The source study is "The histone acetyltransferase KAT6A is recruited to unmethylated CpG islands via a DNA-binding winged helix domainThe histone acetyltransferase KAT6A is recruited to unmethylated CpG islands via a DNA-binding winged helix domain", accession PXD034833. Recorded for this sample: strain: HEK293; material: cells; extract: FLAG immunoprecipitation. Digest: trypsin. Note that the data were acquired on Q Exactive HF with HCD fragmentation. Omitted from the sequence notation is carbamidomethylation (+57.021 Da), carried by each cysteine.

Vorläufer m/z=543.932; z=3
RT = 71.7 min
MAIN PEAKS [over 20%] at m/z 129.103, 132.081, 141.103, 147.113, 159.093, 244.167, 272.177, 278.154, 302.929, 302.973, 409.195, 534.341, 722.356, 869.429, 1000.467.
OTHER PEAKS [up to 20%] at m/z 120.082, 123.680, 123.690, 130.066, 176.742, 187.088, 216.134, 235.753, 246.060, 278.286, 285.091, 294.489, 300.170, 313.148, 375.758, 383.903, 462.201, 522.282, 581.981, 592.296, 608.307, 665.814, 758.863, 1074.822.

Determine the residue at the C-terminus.
K, that is, lysine.

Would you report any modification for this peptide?
No, nothing to report.

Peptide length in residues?
Number of residues: 13.

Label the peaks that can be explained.
  120.082 immonium F
  129.103 y(1)-H2O
  147.113 y(1)
  159.093 immonium W
  272.177 a(2)
  278.154 y(2)
  300.170 b(2)
  409.195 y(3)
  462.201 int. DSKM
  522.282 y(4)
  608.307 y(10) 2+
  665.814 y(11) 2+
  722.356 y(6)
  758.863 y(12) 2+
  869.429 y(7)
  1000.467 y(8)

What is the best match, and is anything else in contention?
1. LWDSKMFAEIMMK - confident

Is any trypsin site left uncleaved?
1 altogether: after K5.

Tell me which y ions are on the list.
y1, y2, y3, y4, y6, y7, y8, y10, y11 and y12.